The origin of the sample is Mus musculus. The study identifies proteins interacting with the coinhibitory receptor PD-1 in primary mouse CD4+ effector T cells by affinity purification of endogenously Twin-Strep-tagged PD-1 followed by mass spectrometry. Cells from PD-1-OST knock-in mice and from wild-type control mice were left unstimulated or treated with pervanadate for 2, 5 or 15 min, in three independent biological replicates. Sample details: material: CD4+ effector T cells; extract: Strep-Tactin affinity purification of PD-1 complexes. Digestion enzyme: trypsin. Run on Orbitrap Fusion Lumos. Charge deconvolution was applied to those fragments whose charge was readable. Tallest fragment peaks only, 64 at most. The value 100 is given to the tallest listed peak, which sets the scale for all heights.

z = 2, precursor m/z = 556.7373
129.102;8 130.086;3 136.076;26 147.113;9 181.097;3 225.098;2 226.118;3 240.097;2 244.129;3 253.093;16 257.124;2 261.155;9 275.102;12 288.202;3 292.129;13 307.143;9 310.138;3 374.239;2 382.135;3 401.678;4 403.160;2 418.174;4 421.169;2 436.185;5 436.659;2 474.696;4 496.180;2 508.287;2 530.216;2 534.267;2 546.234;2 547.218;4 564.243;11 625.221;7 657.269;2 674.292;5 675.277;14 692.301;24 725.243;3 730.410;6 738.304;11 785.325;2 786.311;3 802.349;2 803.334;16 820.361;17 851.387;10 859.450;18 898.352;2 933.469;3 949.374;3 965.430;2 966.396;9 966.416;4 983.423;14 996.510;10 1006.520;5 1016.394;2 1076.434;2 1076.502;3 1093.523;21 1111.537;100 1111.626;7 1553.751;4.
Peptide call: [Acetyl]-SYQEQQC[Carbamidomethyl]K - 0.75 / [Acetyl]-SYQQEQC[Carbamidomethyl]K - 0.20
Two adjacent residues could be the other way round.
Neutral mass: 1111.460 Da
Peak annotations, assuming the first: 136.076 (imm. Y); 692.301 (y5); 820.361 (y6); 803.334 (y6-NH3); 675.277 (y5-NH3); 983.423 (y7); 275.102 (b2-H2O); 307.143 (y2); 147.113 (y1); 966.396 (y7-NH3); 129.102 (y1-H2O); 674.292 (y5-H2O); 401.678 (y6-H2O^2); 418.174 (y3-NH3); 130.086 (y1-NH3); 403.160 (b3-H2O); 546.234 (y4-NH3); 421.169 (b3); 802.349 (y6-H2O)